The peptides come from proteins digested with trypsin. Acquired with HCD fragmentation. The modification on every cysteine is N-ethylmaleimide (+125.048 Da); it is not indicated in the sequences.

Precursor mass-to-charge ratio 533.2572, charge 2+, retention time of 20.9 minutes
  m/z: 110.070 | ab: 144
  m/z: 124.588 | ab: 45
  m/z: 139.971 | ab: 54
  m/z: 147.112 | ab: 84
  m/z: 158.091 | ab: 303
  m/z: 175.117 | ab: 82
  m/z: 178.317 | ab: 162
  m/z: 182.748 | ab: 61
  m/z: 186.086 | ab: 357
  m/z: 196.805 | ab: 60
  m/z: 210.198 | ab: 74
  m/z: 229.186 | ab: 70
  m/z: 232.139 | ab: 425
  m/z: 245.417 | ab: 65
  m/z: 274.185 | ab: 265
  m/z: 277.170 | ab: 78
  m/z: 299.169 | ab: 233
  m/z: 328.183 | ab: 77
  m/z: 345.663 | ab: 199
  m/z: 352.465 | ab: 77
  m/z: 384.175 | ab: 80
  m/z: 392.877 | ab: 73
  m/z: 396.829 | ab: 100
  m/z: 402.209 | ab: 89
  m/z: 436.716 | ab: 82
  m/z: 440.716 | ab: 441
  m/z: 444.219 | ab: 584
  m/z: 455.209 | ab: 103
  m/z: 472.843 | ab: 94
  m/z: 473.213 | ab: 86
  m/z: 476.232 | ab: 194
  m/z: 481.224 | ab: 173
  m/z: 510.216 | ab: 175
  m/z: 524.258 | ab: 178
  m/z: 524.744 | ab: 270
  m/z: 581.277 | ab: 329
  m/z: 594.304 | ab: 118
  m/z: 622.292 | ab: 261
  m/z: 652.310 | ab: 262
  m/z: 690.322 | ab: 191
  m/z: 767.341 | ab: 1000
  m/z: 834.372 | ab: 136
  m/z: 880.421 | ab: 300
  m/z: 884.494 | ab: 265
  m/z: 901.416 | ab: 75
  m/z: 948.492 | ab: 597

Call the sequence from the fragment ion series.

The precursor m/z of 533.2572 at charge 2+ translates to a neutral mass of 1064.500 Da.

y series | from C-terminus | start H2O + H+ (19.018):
y1 175.117: +156.099 = R
y2 232.139: +57.022 = G
y4 444.219: +212.080 = possibly D + P (order not shown)
y5 581.277: +137.058 = H
y6 652.310: +71.033 = A
y7 767.341: +115.031 = D
y8 880.421: +113.080 = L/I
Intact peptide (MH+) less the final y ion: 185.09 = possibly A + N, or G + Q (order not shown)

b series, read from the N-terminus, beginning at a proton (1.007):
b2 186.086: +185.079 = possibly A + N, or G + Q (order not shown)
b3 299.169: +113.083 = L/I
b ion 622.292: +323.123 = possibly H + W (order not shown)
b ion 834.372: +212.080 = possibly D + P (order not shown)
Remainder from the last b ion to MH+ minus water: 213.12 = possibly G + R, or N + V (order not shown)

So far the sequence reads [gap 185.079]LDAH[gap 212.080]GR, with masses in place of the unread parts. Each L may be isoleucine.

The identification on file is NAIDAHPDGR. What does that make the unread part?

The gap of 185.079 is NA, calculated 185.080.
The gap of 212.080 is PD, calculated 212.080.
The peptide's calculated mass is 1064.500 Da.

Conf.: 0.99
Annotated peaks: 110.07 (immonium H), 158.09 (a2), 175.12 (y1), 186.09 (b2), 232.14 (y2), 299.17 (b3), 384.18 (y7^2), 440.72 (y8^2), 444.22 (y4), 476.23 (y9^2), 524.74 (p-NH3^2), 581.28 (y5), 622.29 (b6), 652.31 (y6), 767.34 (y7), 834.37 (b8), 880.42 (y8)